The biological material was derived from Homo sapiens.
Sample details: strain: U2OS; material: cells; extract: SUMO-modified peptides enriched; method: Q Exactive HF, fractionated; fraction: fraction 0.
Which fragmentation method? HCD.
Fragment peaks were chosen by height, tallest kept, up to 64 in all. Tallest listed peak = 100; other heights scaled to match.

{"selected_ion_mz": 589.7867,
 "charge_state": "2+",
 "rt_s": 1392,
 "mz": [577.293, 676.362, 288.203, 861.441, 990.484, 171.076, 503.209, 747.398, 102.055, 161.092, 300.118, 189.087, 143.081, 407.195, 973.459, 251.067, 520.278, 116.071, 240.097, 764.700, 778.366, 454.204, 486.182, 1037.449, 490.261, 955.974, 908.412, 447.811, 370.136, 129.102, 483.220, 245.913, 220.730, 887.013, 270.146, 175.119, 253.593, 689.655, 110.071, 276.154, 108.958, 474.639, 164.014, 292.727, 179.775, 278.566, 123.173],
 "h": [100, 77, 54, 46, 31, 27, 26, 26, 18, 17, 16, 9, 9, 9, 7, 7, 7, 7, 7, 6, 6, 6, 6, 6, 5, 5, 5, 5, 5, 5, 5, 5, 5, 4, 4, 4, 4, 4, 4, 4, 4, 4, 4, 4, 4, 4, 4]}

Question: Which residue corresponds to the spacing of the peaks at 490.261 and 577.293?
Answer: Measured gap 87.032 versus residue mass 87.032: a match to serine (S).

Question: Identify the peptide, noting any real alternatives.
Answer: STENAVSSDLR
Estimated probability: 99%
Other candidates: none

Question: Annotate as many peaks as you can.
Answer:
  102.055 imm(E)
  161.092 a2
  171.076 b2-H2O
  175.119 y1
  189.087 b2
  288.203 y2
  300.118 b3-H2O
  486.182 b5-NH3
  490.261 y4
  503.209 b5
  577.293 y5
  676.362 y6
  747.398 y7
  861.441 y8
  973.459 y9-NH3
  990.484 y9

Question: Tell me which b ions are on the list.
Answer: b2 and b5.

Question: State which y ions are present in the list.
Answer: y1, y2, y4, y5, y6, y7, y8 and y9.

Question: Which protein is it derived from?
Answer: Zinc finger and BTB domain-containing protein 38 (ZBTB38, Q8NAP3), residues 677 to 687.

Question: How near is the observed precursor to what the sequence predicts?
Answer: The expected m/z is 589.7860, making the error +1.1 ppm.